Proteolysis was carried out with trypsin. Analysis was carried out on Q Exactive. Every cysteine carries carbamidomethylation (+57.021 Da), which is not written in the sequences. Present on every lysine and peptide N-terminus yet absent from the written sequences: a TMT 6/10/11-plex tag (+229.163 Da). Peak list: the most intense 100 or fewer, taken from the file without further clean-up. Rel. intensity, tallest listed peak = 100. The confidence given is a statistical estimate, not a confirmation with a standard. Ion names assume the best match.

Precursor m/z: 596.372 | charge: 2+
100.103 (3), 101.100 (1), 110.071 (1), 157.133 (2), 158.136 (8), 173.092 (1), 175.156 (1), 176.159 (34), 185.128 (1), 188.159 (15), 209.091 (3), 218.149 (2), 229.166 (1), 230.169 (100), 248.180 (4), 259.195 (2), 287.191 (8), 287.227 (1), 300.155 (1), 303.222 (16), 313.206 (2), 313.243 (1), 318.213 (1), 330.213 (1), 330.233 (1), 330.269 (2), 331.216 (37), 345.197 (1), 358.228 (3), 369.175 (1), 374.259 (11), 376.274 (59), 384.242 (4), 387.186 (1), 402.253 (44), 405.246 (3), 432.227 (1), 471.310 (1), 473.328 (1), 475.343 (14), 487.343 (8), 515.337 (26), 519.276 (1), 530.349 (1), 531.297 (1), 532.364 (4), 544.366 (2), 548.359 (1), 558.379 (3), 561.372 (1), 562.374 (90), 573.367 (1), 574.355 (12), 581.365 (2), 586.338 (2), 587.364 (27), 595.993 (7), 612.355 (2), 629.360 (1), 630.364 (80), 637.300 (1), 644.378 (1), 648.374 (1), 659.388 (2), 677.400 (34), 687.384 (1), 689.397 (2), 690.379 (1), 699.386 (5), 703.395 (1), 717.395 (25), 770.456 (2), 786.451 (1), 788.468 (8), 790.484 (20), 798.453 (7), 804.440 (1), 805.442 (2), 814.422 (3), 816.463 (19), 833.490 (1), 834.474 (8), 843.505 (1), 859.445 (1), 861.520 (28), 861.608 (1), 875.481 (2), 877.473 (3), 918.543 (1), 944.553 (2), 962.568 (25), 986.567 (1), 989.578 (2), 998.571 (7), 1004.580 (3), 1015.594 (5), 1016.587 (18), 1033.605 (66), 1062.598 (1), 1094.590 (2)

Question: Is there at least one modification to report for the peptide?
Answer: No, none.

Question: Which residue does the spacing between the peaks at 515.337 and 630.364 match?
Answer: Delta = 115.027; match: aspartate (D) (residue mass 115.027).

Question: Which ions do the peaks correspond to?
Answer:
ion	m/z
int. AI-28	157.133
int. AI	185.128
intact tag	230.169
int. AID	300.155
a1	303.222
b1	331.216
a2	374.259
y1	376.274
b2-18	384.242
int. AIDS	387.186
b2	402.253
y2	475.343
a3	487.343
b3	515.337
y3-18	544.366
y3	562.374
prec-18(2+)	587.364
b4-18	612.355
b4	630.364
y4-18	659.388
y4	677.400
a5	689.397
b5-18	699.386
b5	717.395
a6	788.468
y5	790.484
b6-18	798.453
b6	816.463
y6-18	843.505
y6	861.520

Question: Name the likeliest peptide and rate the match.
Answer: TAIDSVK
How sure: near certain

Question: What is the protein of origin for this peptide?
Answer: VWFA domain-containing protein (NEMVEDRAFT_v1g207953, A7S7E3), residues 7969 to 7975.

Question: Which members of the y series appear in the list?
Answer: y1, y2, y3, y4, y5 and y6.

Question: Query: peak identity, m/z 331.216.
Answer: The annotation at m/z 331.216 is b1, which stands for the first residue (T), charge 1+.

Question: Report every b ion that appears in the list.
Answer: b1, b2, b3, b4, b5 and b6.